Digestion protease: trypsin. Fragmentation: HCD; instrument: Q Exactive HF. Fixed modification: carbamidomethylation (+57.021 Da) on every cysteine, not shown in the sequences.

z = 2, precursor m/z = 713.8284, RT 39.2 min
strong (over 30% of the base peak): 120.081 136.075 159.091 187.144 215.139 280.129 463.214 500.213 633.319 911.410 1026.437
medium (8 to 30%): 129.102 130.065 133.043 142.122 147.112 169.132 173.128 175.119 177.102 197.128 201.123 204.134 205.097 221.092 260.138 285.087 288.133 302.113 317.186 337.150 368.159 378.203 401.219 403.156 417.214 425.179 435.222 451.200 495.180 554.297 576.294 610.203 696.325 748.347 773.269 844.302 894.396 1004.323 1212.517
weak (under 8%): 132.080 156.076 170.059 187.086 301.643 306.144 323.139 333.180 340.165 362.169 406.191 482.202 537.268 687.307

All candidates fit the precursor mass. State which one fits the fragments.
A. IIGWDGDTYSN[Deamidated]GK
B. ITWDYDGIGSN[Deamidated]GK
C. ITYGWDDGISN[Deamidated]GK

B; ITWDYDGIGSN[Deamidated]GK.

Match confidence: 0.95
Assigned peaks: 129.102 y1-H2O | 136.075 immonium Y | 147.112 y1 | 159.091 immonium W | 187.144 a2 | 197.128 b2-H2O | 204.134 y2 | 215.139 b2 | 260.138 int TW-CO | 288.133 int TW | 302.113 int WD | 401.219 b3 | 406.191 y4 | 463.214 y5 | 576.294 y6 | 633.319 y7 | 748.347 y8 | 911.410 y9 | 1026.437 y10 | 1212.517 y11